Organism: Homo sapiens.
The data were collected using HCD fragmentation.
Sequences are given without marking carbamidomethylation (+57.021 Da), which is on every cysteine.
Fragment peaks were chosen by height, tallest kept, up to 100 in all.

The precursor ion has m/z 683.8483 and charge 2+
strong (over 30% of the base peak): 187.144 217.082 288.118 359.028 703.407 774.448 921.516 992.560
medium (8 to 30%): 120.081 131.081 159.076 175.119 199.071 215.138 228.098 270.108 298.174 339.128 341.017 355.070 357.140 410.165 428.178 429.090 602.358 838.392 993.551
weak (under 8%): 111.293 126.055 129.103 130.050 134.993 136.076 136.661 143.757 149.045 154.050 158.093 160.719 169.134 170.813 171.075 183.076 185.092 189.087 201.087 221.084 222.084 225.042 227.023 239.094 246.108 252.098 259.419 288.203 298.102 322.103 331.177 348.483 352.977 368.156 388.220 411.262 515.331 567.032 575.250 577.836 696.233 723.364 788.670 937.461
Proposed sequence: SASEAFATSNILR (almost certain, 99%)
Theoretical neutral mass: 1365.6888 Da | Explained intensity: 61% | Backbone bonds with an ion: 10 of 12 | Protein: Ventral anterior homeobox 2 (VAX2, Q9UIW0) | Location: 172-184
Identified fragments: 120.081 F immonium, 131.081 a2+, 158.093 y1-NH3+, 159.076 b2+, 171.075 int. TS-H2O, 175.119 y1+, 183.076 int. EA-H2O, 189.087 int. TS, 199.071 int. SE-H2O, 201.087 int. EA, 217.082 int. SE, 228.098 b3-H2O+, 246.108 b3+, 270.108 int. ASE-H2O, 288.118 int. ASE, 288.203 y2+, 357.140 b4-H2O+, 428.178 b5-H2O+, 515.331 y4+, 575.250 b6-H2O+, 602.358 y5+, 703.407 y6+, 774.448 y7+, 921.516 y8+, 992.560 y9+